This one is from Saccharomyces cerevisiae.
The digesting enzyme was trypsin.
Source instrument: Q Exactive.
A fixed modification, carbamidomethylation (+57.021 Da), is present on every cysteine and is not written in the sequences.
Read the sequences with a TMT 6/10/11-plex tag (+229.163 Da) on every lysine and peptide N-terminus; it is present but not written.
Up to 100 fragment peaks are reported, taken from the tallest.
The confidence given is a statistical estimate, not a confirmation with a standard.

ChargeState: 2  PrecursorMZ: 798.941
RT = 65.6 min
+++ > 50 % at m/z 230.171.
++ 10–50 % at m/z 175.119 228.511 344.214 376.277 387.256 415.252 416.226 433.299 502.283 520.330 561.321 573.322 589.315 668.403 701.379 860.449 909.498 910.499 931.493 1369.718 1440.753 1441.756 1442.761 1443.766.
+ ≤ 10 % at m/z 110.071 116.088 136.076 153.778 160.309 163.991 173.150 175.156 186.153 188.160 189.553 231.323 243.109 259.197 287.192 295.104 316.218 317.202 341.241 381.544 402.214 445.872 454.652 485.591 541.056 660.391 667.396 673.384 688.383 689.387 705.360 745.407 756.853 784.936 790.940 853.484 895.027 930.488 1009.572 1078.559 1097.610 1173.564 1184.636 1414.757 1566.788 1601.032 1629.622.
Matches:
1. GGASSVGGGAFSGK 0.99
Molecular formula: C63[13C]8H115N17[15N]2O22
Share of listed intensity explained: 39%
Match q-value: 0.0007
Precursor neutral mass: 1595.867 Da
Peak labels: y1 (376.277) | y2 (433.299) | y3 (520.330) | y4 (667.396) | y8 (909.498) | b1 (287.192) | b2 (344.214) | b3 (415.252) | b4 (502.283) | b5 (589.315) | b6 (688.383) | b7 (745.407) | b10 (930.488) | a1 (259.197) | a2 (316.218) | a3 (387.256) | a5 (561.321) | a6 (660.391) | int GGGA (243.109) | intact tag (230.171)